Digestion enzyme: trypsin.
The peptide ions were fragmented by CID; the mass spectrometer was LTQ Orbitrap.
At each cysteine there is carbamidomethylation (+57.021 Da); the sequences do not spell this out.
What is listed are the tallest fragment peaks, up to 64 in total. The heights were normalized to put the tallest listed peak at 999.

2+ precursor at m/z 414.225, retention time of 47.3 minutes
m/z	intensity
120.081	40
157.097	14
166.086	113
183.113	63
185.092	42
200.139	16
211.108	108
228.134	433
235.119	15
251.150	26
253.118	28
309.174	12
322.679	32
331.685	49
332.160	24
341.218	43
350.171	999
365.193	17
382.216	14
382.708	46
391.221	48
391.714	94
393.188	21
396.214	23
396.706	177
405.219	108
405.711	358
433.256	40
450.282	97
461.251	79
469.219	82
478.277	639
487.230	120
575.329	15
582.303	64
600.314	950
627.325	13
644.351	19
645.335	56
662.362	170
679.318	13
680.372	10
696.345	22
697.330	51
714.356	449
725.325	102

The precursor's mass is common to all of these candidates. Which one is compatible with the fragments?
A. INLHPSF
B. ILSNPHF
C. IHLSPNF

The answer is A. Matched fragment ions of the b and y series: 12 for A, 4 for B and 5 for C.

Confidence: 99%
Annotated peaks: immonium F = 120.08; int(PS-CO) = 157.10; y1 = 166.09; int(PS) = 185.09; a2 = 200.14; b2-NH3 = 211.11; b2 = 228.13; int(HP) = 235.12; int(LH) = 251.15; y2 = 253.12; b6-H2O^2 = 322.68; b6^2 = 331.69; y3-H2O = 332.16; b3 = 341.22; y3 = 350.17; int(NLH) = 365.19; precursor-H2O^2 = 405.22; precursor-NH3^2 = 405.71; a4 = 450.28; b4-NH3 = 461.25; y4-H2O = 469.22; b4 = 478.28; y4 = 487.23; b5 = 575.33; y5-H2O = 582.30; y5 = 600.31; b6-H2O = 644.35; b6-NH3 = 645.34; b6 = 662.36; y6-H2O = 696.35; y6-NH3 = 697.33; y6 = 714.36